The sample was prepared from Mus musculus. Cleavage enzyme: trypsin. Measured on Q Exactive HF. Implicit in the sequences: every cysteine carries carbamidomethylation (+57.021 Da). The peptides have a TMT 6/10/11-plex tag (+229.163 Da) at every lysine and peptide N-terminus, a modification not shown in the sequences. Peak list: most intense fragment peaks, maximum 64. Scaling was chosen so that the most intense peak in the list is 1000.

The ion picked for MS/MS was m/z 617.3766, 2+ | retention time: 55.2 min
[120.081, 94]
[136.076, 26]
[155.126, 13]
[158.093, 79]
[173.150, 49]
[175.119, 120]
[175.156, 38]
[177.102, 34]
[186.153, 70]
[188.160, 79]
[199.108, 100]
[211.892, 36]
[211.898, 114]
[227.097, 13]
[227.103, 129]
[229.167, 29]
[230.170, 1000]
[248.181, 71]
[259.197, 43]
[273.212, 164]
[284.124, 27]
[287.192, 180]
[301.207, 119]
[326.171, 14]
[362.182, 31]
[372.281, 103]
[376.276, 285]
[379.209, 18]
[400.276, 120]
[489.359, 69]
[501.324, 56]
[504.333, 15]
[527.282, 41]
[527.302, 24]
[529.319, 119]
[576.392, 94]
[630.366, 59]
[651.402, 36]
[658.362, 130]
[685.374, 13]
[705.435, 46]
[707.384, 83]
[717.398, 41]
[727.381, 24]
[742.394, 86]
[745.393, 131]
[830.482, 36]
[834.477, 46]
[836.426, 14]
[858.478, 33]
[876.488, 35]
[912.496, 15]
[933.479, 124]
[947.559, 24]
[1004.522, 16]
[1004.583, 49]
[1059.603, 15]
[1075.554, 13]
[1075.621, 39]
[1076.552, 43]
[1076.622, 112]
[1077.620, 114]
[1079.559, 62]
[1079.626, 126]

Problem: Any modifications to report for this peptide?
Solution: No reportable modification.

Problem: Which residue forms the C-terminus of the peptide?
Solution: Lysine (K)

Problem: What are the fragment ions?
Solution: 376.276 y1, 489.359 y2, 576.392 y3, 705.435 y4, 834.477 y5, 947.559 y6, 287.192 b1, 400.276 b2, 529.319 b3, 658.362 b4, 745.393 b5, 858.478 b6, 727.381 b5-H2O, 259.197 a1, 372.281 a2, 501.324 a3, 630.366 a4, 717.398 a5, 830.482 a6, 230.170 intact tag

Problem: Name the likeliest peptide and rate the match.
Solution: GIEESLK
Match confidence: 99%
Close rivals: none close

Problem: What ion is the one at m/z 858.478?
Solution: What appears at m/z 858.478 is b6, namely the first 6 residues (GIEESL), charge 1+.

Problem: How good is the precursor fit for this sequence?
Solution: The computed m/z is 617.3764; the error is therefore +0.4 ppm.

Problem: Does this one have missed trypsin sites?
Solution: None.

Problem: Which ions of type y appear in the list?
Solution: y1, y2, y3, y4, y5 and y6.